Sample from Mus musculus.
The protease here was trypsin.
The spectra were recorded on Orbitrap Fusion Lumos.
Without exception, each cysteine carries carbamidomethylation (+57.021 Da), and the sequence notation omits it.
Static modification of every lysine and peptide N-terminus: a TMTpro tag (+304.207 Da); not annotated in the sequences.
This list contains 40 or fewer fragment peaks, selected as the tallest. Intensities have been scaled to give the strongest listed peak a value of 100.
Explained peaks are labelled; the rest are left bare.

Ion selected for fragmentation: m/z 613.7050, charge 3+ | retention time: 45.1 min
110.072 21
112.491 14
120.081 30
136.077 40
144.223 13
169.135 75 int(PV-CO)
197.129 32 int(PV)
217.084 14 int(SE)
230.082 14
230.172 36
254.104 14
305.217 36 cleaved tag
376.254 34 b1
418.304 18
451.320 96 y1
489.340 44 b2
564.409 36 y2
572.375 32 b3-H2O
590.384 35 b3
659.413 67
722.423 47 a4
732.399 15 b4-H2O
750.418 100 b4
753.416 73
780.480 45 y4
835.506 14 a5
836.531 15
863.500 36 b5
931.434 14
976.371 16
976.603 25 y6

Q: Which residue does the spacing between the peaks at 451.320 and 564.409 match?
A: Taking the difference yields 113.089, in agreement with leucine or isoleucine (L/I), residue mass 113.084.

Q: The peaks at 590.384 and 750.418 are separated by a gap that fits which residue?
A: Gap of 160.034 observed, consistent with residue mass 160.031 for cysteine (C) with carbamidomethylation.

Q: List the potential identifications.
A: ALTCIPVSELK
Match confidence: 99%
Runners-up: -